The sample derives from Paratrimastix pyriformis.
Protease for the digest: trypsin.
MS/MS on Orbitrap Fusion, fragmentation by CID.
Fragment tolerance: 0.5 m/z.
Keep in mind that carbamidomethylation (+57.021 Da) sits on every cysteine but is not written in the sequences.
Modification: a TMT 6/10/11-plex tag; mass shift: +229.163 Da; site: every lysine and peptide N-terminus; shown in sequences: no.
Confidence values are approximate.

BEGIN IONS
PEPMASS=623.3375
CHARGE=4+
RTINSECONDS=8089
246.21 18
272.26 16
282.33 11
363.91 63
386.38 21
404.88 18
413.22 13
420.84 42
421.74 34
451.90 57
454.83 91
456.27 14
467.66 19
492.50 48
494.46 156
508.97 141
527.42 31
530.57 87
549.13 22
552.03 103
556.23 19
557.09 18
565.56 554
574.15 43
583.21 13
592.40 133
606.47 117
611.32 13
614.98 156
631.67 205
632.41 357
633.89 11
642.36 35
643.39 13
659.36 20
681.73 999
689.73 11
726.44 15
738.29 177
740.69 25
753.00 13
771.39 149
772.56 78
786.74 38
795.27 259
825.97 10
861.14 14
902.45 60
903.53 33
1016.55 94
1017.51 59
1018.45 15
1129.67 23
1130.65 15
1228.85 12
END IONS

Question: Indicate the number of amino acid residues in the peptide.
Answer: The peptide is 17 residues long.

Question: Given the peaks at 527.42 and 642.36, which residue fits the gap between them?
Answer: The interval measures 114.94 and matches aspartate (D), residue mass 115.03.

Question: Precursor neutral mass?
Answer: Take the m/z, subtract 1.00728, multiply what remains by 4, and you get 2489.321 Da.

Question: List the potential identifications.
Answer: LLADEMNLVCDFNPKPR, confident

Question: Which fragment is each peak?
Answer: y4²⁺ at 363.91, b5²⁺ at 386.38, y5²⁺ at 420.84, b6²⁺ at 451.90, y9³⁺ at 454.83, y10³⁺ at 492.50, y6²⁺ at 494.46, b7²⁺ at 508.97, b3 at 527.42, y11³⁺ at 530.57, y7²⁺ at 552.03, b8²⁺ at 565.56, y12³⁺ at 574.15, b9²⁺ at 614.98, y8²⁺ at 631.67, b4 at 642.36, b4 13C at 643.39, y9²⁺ at 681.73, y10²⁺ at 738.29, b5 at 771.39, b5 13C at 772.56, y11²⁺ at 795.27, b6 at 902.45, b6 13C at 903.53, b7 at 1016.55, b7 13C at 1017.51, b8 at 1129.67, b8 13C at 1130.65

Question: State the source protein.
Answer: Glutamine synthetase (PAPYR_6825, A0ABQ8UJ02), residues 218 to 234.

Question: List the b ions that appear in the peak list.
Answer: b3, b4, b5, b6, b7, b8 and b9.